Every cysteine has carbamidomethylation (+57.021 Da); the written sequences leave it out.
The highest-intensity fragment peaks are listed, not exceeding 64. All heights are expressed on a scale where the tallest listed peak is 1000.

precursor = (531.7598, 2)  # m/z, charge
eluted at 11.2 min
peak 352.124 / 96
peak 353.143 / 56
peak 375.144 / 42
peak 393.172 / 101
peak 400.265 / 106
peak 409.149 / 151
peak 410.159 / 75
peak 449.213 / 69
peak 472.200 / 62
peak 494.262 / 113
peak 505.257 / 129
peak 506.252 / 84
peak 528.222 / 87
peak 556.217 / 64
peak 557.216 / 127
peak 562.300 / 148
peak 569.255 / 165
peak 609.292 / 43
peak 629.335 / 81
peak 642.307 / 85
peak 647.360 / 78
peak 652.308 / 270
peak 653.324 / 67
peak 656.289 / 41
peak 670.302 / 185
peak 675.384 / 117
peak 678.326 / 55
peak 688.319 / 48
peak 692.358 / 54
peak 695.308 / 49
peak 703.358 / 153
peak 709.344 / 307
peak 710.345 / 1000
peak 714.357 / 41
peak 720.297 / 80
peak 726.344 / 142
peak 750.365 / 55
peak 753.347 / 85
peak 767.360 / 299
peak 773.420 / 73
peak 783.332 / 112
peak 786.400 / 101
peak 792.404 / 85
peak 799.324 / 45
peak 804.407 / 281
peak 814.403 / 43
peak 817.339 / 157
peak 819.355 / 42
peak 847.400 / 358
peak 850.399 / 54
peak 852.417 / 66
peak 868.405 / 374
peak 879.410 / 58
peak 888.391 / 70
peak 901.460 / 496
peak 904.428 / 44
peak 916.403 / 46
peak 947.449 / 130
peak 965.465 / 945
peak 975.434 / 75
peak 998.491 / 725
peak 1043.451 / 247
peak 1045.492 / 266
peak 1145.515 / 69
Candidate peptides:
#1 PPTGTDTM(ox)VK (very strong)
Modified residues: oxidation on M8
Molecular formula: C44H75N11O17S
Monoisotopic mass: 1061.5063 Da
Mass error: -1.2 ppm
Explained intensity: 46%
Protein's organism: Mus musculus
Termini: one end was not made by the enzyme
Stretches of unproven order: none
Peak identities: y4 494.262, y5 +D 609.292, y6 +T 710.345, y7 +G 767.360, y8 +T 868.405, y9 +P 965.465, b6 569.255, b7 +T 670.302, b8 +M(ox) 817.339, b9 +V 916.403, y7-CH4SO 703.358, y8-CH4SO 804.407, y8-H2O 850.399, y9-CH4SO 901.460, y9-H2O 947.449, b8-H2O 799.324, a7 642.307, internal PTGTD 472.200

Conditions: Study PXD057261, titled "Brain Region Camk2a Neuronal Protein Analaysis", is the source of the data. The sample was obtained from Mus musculus. Sample conditions: extract: BONCAT-labelled protein enrichment (DBCO beads). Proteolytic enzyme: trypsin. The mass spectrometer was timsTOF Pro.